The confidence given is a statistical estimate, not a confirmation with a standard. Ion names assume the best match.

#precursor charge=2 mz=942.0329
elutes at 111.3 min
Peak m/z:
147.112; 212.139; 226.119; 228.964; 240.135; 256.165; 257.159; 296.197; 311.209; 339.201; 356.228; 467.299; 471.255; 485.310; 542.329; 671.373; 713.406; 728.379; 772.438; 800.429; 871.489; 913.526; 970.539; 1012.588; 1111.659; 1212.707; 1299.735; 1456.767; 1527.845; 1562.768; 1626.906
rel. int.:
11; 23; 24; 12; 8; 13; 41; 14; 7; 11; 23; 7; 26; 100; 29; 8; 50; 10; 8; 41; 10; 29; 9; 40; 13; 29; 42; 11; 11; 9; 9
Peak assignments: y1 = 147.112; y5 = 485.310; y7 = 713.406; y8 = 800.429; y9 = 913.526; y10 = 1012.588; y11 = 1111.659; y12 = 1212.707; y13 = 1299.735; y15 = 1527.845; y16 = 1626.906; b2 = 257.159; b3 = 356.228; b4 = 471.255; b6 = 671.373; b8 = 871.489; b9 = 970.539; b10++ = 542.329; b2-NH3 = 240.135; b3-NH3 = 339.201; internal PGA = 226.119
Best match: (cam)-AKVDLSTVVLSPMPGAIK
Match probability: 0.65
Lower-ranked matches: AK(cam)VDLSTVVLSPMPGAIK 0.10; another sequence or form 0.25
The doubt is over which residue is modified.
Observed mass: 1882.051 Da

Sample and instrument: Sample species: Caenorhabditis elegans. The sample: material: whole animals, neuronal proteins labelled by TurboID; genotype: pan-neuronal pkc-1(A160E) gain of function; pan-neuronal TurboID; time: young adult; extract: streptavidin-enriched proteins, total peptides. Cleaved with trypsin. Fragment spectra were generated by HCD and measured on Q Exactive HF.